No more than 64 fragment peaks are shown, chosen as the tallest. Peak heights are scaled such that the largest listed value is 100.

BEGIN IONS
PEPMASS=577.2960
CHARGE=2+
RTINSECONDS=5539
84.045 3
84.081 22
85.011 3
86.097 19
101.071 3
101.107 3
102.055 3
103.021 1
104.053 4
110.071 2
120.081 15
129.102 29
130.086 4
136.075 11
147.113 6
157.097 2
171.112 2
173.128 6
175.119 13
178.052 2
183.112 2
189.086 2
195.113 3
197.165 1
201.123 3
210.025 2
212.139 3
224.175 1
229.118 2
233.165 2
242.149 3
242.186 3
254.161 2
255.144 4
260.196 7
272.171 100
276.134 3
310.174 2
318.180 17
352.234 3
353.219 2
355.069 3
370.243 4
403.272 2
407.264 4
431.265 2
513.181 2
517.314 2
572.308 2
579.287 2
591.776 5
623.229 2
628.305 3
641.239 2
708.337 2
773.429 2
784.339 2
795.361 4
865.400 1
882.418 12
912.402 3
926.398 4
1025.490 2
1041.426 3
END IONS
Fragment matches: y1+ = 175.119 | y2+ = 272.171 | y6+ = 784.339 | y7+ = 912.402 | y8+ = 1025.490 | b2+ = 242.186 | b3+ = 370.243 | b4+ = 517.314 | b7+ = 882.418 | y2-H2O+ = 254.161 | y2-NH3+ = 255.144 | b2-H2O+ = 224.175 | b3-H2O+ = 352.234 | b3-NH3+ = 353.219 | a1+ = 101.107 | internal-LQ = 242.149 | internal-QF = 276.134 | internal-FFCD = 513.181 | imm(Q-NH3) = 84.045 | imm(K-NH3) = 84.081 | imm(L/I) = 86.097 | imm(Q) = 101.071 | imm(F) = 120.081
Likeliest peptide: KLQFFCDPR
Confidence: very strong
Modified residues: none
Calculated monoisotopic mass: 1152.5750 Da
Error: +2.1 ppm
Matched intensity: 58%
Residues the ladder does not order: F5-D7

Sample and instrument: Organisms in this study: Homo sapiens and Mus musculus. Enzymatic digestion was performed using trypsin. The mass spectrometer used for acquisition was Q Exactive.